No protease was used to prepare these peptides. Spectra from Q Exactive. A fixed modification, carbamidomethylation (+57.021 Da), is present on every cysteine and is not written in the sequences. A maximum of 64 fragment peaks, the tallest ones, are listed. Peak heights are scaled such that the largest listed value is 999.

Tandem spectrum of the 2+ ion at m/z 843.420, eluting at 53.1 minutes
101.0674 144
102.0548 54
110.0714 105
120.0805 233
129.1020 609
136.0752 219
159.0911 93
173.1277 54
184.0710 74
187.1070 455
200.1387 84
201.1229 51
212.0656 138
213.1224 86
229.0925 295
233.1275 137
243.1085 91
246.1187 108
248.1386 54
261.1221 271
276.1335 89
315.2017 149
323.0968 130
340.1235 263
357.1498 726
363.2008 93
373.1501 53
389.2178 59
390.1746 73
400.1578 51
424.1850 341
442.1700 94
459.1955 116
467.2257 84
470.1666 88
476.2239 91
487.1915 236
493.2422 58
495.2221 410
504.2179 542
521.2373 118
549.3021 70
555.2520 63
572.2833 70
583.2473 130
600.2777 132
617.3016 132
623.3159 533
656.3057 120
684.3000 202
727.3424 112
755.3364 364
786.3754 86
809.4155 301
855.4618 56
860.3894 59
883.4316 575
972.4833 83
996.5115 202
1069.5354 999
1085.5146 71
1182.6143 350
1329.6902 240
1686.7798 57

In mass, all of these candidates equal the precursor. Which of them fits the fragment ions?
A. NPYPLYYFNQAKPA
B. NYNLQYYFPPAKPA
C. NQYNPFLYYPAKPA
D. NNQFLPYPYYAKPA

Option D.

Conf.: 99%
Peak assignments: {"1069.5354": "y9", "357.1498": "b3", "504.2179": "b4", "623.3159": "internal PYYAK", "187.1070": "y2", "495.2221": "internal PYYA", "755.3364": "internal PYPYYA", "1182.6143": "y10", "424.1850": "internal YPY", "809.4155": "y7", "229.0925": "b2", "261.1221": "internal PY", "340.1235": "b3-NH3", "1329.6902": "y11", "487.1915": "b4-NH3", "120.0805": "F immonium", "136.0752": "Y immonium", "684.3000": "internal PYPYY", "315.2017": "y3", "212.0656": "b2-NH3", "233.1275": "internal PY-CO", "617.3016": "b5", "600.2777": "b5-NH3", "521.2373": "internal PYPY", "363.2008": "internal YAK", "243.1085": "internal NQ", "476.2239": "a4", "276.1335": "internal QF", "200.1387": "internal AK", "972.4833": "y8", "390.1746": "internal NQF", "549.3021": "y5", "860.3894": "b7-NH3", "389.2178": "internal QFL", "248.1386": "internal QF-CO"}